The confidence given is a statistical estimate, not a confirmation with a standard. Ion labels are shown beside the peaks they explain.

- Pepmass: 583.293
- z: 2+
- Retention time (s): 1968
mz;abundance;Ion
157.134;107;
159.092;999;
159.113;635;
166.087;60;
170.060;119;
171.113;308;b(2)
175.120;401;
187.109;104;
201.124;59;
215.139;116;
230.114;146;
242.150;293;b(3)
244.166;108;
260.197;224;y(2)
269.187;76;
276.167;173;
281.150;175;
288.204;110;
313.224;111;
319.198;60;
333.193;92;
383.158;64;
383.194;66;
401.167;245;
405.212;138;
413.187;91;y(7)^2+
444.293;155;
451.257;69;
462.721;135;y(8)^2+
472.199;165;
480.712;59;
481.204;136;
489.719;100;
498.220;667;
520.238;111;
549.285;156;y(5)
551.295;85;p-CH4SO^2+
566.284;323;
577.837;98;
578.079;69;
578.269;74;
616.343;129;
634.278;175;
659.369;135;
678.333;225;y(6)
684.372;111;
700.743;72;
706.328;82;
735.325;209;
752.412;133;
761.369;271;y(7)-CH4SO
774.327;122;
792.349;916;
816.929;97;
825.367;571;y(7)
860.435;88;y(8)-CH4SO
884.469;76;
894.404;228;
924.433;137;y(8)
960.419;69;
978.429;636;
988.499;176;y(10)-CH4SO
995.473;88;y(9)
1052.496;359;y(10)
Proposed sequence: LGAVM(+15.99)ESSDLK - 99%
Modified residues: oxidation on M5
Elemental formula: C48H84N12O19S
Calculated monoisotopic mass: 1164.5696 Da
Share of listed intensity explained: 25%
Cleavages seen: 7 of 10
Protein match: RCK N-terminal domain-containing protein (CHLRE_04g220200v5, A0A2K3DU70)
Protein positions: 821-831
Species: Chlamydomonas reinhardtii
Precursor neutral mass: 1164.571 Da
Order not shown by the fragments: S7-D9, L10-K11
Probably mixed in: SVWGTNDETR, charge 2, m/z 582.77; its peaks: y(1) (175.120), b(2) (187.109), y(2) (276.167), y(3) (405.212), y(4) (520.238), y(5) (634.278), y(6) (735.325), y(7) (792.349), y(8) (978.429)

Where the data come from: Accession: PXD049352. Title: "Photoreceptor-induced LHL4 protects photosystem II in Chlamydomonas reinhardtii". Biological source: Chlamydomonas reinhardtii. The study examines how the LHC-like protein LHL4, induced by UV-B and blue light photoreceptor signalling in Chlamydomonas reinhardtii, protects photosystem II under light stress. Crosslinking mass spectrometry was applied to LHL4-containing blue native gel bands from thylakoids to map its interaction with monomeric photosystem II core complexes. Protease for the digest: trypsin. The experiment used Orbitrap Exploris 480 as its mass spectrometer.